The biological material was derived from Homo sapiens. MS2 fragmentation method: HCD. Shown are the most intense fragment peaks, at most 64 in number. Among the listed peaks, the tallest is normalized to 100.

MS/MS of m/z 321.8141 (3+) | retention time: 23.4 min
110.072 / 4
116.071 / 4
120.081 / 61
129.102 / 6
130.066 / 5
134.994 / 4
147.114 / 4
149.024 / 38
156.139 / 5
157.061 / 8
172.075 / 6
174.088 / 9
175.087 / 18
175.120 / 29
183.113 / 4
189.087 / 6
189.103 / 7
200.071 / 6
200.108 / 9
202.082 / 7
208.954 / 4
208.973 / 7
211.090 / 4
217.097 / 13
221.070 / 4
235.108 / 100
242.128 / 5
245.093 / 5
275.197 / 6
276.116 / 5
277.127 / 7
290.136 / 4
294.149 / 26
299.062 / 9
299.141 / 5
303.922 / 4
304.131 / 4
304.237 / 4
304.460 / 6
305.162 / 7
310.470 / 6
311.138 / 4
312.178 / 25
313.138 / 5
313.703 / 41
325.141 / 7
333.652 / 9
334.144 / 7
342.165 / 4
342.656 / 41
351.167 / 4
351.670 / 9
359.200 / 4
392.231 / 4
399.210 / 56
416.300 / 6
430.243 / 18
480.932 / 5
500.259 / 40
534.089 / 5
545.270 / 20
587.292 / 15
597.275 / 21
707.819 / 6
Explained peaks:
175.120	y(1) +R
312.178	y(2) +H
399.210	y(3) +S
200.108	y(3)^2
500.259	y(4) +T
587.292	y(5) +S
294.149	y(5)^2
351.167	y(6)^2 +N
342.165	y(6)-18^2
342.656	y(6)-17^2
245.093	b(2)-18
235.108	a(2)
174.088	internal NS-28
189.087	internal ST
202.082	internal NS
110.072	imm H
120.081	imm F
First choice: DFNSTSHR, near certain, 99%
Mods: none
Calculated mass: 962.4206 Da
Source protein: Centrosomal protein 43 (CEP43, O95684)
Protein's organism: Homo sapiens
Neutral mass: 962.420 Da